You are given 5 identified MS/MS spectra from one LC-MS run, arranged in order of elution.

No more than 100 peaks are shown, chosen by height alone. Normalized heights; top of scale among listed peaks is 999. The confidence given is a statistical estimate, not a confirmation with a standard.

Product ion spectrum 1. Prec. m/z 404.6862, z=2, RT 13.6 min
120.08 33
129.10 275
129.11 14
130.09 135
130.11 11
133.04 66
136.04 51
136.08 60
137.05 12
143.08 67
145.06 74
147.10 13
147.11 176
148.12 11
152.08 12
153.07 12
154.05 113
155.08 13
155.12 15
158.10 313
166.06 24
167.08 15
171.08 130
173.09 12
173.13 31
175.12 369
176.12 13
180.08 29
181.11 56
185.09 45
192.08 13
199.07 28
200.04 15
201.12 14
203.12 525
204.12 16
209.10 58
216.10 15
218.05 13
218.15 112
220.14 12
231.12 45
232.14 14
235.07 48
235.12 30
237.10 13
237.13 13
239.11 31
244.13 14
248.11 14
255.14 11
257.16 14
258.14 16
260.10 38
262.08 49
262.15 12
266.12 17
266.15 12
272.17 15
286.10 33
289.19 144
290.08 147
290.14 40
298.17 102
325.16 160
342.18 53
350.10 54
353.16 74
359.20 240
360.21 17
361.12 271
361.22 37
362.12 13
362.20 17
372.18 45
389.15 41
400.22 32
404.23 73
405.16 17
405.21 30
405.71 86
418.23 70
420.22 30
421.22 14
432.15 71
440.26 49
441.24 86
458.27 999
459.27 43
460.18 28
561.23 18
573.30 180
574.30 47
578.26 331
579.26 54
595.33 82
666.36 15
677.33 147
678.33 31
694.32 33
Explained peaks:
mz,ion
203.12,a2
578.26,y5
129.10,y1-H2O
361.12,internal C(cam)EA
147.11,y1
677.33,y6
289.19,y3
130.09,y1-NH3
218.15,y2
418.23,y4
133.04,imm(C(cam))
579.26,y5 M+1
231.12,b2
389.15,internal VC(cam)E
400.22,y4-H2O
678.33,y6 M+1
460.18,internal VC(cam)EA
561.23,y5-NH3
204.12,a2 M+1
201.12,y2-NH3
362.12,internal C(cam)EA M+1
130.11,y1-H2O M+1
148.12,y1 M+1
Matches:
1. MVC(cam)EAAK (prob. 99%)
Molecular formula: C32H57N9O11S2; Calculated mass: 807.3619 Da; Taxon: Mus musculus; Observed mass: 807.358 Da

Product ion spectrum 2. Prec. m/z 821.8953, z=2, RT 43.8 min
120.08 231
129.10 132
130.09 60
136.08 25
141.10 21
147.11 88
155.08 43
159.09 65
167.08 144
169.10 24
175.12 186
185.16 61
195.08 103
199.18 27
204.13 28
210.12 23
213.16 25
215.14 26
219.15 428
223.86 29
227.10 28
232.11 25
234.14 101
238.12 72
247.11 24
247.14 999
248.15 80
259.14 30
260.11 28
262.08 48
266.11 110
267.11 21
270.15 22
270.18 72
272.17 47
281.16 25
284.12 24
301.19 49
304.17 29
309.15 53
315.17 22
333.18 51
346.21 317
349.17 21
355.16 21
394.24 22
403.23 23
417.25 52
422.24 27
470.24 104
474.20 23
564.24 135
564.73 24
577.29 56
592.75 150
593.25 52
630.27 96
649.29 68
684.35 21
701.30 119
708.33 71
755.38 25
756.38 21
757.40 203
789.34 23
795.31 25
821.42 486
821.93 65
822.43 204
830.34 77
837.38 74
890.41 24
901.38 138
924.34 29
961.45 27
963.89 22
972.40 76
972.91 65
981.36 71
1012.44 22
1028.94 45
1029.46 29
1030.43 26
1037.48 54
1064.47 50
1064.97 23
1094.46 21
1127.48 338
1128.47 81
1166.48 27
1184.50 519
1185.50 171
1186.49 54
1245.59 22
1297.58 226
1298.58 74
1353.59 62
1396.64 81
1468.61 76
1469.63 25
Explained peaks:
mz,ion
247.14,b2
1184.50,y11
219.15,a2
1127.48,y10
346.21,b3
120.08,imm(F)
1297.58,y12
1185.50,y11 M+1
592.75,y11^2
901.38,y8
564.24,y10^2
129.10,y1-H2O
701.30,y6
266.11,internal GPE-H2O
470.24,y4
630.27,y5
147.11,y1
1396.64,y13
1128.47,y10 M+1
248.15,b2 M+1
830.34,y7
1298.58,y12 M+1
270.18,internal VLG
649.29,y12^2
185.16,internal VL-CO
130.09,y1-NH3
417.25,internal FVLG
593.25,y11^2 M+1
333.18,y3
155.08,internal GP
204.13,y2
227.10,internal PE
1166.48,y11-H2O
1030.43,y9
213.16,internal VL
284.12,internal GPE
315.17,y3-H2O
267.11,internal HE
355.16,internal GPEA
Matches:
1. VFVLGPEAEAC(cam)HEGK (prob. 99%)
Molecular formula: C72H111N19O23S; Calculated mass: 1641.7821 Da; Taxon: Mus musculus; Observed mass: 1641.776 Da

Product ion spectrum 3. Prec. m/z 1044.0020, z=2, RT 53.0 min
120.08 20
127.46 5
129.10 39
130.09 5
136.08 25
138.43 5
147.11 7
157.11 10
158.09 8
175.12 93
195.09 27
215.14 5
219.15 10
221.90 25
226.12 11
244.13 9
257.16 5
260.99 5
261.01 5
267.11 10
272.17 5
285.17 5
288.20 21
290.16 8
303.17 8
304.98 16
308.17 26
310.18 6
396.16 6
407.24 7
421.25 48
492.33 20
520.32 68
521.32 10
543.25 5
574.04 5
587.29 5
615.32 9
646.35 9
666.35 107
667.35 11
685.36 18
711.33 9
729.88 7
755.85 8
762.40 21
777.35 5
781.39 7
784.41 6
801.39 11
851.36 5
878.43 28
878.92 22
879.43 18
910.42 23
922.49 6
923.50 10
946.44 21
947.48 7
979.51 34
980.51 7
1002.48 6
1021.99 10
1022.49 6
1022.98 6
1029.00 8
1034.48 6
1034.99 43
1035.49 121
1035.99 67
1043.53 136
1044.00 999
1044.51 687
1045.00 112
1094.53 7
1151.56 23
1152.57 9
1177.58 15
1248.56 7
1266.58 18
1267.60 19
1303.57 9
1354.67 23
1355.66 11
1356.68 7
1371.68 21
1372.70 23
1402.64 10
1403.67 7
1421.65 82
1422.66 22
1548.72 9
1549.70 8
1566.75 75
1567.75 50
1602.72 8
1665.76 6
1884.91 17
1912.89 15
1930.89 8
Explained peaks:
mz,ion
1044.00,precursor^2
1044.51,precursor^2 M+1
1035.49,precursor-NH3^2
1045.00,precursor^2 M+2
666.35,y6
175.12,y1
1421.65,b13
1035.99,precursor-NH3^2 M+1
1034.99,precursor-H2O^2
136.08,imm(Y)
910.42,y8
1422.66,b13 M+1
685.36,b7
1177.58,b11
1912.89,b18
667.35,y6 M+1
157.11,y1-H2O
1402.64,y12
1303.57,y11
711.33,b13^2
1602.72,y14
1930.89,y18
158.09,y1-NH3
947.48,b9
285.17,b3
257.16,y2-NH3
Matches:
1. RGAISAEVYTEEDAASYVR (prob. 99%)
Molecular formula: C89H139N25O33; Calculated mass: 2085.9967 Da; Taxon: Mus musculus; Observed mass: 2085.989 Da

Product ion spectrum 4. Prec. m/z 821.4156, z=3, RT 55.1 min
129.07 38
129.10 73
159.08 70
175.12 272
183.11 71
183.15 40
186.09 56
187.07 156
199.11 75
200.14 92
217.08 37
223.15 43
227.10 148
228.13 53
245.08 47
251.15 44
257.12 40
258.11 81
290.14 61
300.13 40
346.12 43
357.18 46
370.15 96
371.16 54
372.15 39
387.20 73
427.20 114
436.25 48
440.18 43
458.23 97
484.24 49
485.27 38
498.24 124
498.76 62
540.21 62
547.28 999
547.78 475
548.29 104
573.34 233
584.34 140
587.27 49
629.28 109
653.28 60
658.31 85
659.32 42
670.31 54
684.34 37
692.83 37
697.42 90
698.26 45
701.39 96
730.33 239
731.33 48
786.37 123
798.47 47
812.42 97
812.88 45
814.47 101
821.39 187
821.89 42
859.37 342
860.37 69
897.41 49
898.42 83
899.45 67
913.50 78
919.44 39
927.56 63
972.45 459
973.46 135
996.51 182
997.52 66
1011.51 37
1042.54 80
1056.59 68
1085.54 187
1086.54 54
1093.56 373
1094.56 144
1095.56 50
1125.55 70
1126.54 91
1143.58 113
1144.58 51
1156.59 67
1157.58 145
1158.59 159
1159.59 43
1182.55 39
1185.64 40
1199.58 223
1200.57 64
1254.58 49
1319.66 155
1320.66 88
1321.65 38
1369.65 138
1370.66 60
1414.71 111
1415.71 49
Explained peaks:
mz,ion
547.28,y10^2
547.78,y10^2 M+1
1093.56,y10
175.12,y1
996.51,y9
1319.66,y12
1094.56,y10 M+1
584.34,b6
786.37,y7
1143.58,b11
548.29,y10^2 M+2
458.23,y4
697.42,b7
1320.66,y12 M+1
658.31,y6
258.11,internal DAA
1042.54,b10
913.50,b9
199.11,b4-NH3^2
387.20,y3
899.45,y8
498.76,y9^2
290.14,y2
1144.58,b11 M+1
587.27,y5
436.25,internal PPLQ
798.47,b8
357.18,internal VDAA
346.12,internal TDE
659.32,y6 M+1
485.27,b5
Matches:
1. KVDAAVLTDETPEPPLQAEAPDR (prob. 99%)
Molecular formula: C106H172N28O39; Calculated mass: 2461.2336 Da; Taxon: Mus musculus; Observed mass: 2461.225 Da

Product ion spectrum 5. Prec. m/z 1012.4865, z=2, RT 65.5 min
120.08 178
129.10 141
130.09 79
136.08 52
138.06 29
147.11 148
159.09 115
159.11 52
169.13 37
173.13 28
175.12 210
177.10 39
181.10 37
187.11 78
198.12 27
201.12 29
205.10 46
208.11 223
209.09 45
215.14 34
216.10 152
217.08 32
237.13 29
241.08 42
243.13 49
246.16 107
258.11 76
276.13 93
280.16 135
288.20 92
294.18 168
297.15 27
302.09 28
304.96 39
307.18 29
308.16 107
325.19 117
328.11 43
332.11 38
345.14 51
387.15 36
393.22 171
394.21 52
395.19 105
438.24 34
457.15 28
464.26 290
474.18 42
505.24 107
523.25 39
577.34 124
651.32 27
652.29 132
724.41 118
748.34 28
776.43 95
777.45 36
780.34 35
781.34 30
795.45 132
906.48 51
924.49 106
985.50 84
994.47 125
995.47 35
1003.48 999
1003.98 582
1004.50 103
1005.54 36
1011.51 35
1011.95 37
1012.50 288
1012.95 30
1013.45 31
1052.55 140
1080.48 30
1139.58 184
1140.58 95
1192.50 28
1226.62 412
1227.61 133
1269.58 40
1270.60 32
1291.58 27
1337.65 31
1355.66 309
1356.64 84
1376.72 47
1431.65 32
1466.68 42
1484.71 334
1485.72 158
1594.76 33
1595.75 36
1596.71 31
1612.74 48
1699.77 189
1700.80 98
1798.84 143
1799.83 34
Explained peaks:
mz,ion
1003.48,precursor-H2O^2
1003.98,precursor-H2O^2 M+1
1226.62,y11
1484.71,y13
1355.66,y12
464.26,y4
208.11,b2-H2O
175.12,y1
1699.77,y15
1139.58,y10
120.08,imm(F)
393.22,y3
1485.72,y13 M+1
216.10,internal SQ
1798.84,y16
1052.55,y9
1227.61,y11 M+1
652.29,b6-NH3
795.45,y7
577.34,y5
724.41,y6
325.19,b3
308.16,b3-NH3
246.16,y2
924.49,y8
395.19,b4-NH3
1140.58,y10 M+1
187.11,internal VS
258.11,internal QE
159.11,internal VS-CO
394.21,b4-H2O
906.48,y8-H2O
345.14,internal SQE
1612.74,y14
209.09,b2-NH3
474.18,internal SQEE
1466.68,y13-H2O
523.25,b5-NH3
1595.75,y14-NH3
387.15,internal QEE
780.34,b7-H2O
1799.83,y16 M+1
1594.76,y14-H2O
217.08,internal ES
1337.65,y12-H2O
307.18,b3-H2O
198.12,a2
Matches:
1. QPVSQEESSQEAFIAFAR (prob. 99%)
Molecular formula: C88H134N24O31; Calculated mass: 2022.9647 Da; Taxon: Mus musculus; Observed mass: 2022.958 Da

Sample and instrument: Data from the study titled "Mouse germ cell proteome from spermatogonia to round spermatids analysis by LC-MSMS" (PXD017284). Species: Mus musculus. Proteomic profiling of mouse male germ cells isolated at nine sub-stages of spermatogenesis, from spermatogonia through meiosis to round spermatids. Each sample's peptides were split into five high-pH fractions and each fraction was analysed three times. Experimental condition: material: male germ cells; time: round spermatids; fraction: fraction 1. The digestion used trypsin. Spectra were recorded on Q Exactive HF using HCD fragmentation.